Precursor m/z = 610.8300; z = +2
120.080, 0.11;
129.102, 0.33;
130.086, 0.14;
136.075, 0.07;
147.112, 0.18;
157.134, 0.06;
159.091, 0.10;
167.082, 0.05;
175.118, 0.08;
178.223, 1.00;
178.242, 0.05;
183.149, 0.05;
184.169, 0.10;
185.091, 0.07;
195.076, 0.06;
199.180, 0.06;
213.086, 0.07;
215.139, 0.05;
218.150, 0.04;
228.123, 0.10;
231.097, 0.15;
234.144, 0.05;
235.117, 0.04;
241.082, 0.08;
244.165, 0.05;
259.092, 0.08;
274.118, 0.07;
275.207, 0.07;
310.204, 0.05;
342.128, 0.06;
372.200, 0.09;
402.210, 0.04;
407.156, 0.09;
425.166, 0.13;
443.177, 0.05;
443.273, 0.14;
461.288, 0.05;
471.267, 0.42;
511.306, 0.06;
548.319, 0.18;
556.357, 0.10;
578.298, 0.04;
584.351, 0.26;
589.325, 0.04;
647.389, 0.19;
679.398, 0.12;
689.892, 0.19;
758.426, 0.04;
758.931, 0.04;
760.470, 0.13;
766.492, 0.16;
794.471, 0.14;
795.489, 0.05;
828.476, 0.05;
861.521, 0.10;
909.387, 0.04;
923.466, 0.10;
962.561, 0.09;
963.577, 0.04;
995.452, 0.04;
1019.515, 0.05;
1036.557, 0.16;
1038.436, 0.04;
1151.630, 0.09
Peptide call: EETTLVSWKK (0.99)
Modified residues: none; Chemical formula: C55H89N13O18; Monoisotopic mass: 1219.6449 Da; Error: +0.5 ppm; Backbone bonds with an ion: 8 of 9; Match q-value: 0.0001; Order taken from the database: none
Matched peaks:
y1-H2O 129.10
y1-NH3 130.09
y1 147.11
immonium W 159.09
a2 231.10
b2-H2O 241.08
b2 259.09
y2 275.21
b3-H2O 342.13
internal-SWK 402.21
b4-H2O 443.18
y3 461.29
y4 548.32
y5 647.39
y6 760.47
y7 861.52
y8 962.56

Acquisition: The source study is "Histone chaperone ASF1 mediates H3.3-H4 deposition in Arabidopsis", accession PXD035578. The sample was prepared from Arabidopsis thaliana. Recorded for this sample: strain: Col-0; method: IP-MS, 140 min gradient, Orbitrap. Peptides were produced with trypsin as the protease. MS2 fragmentation method: HCD.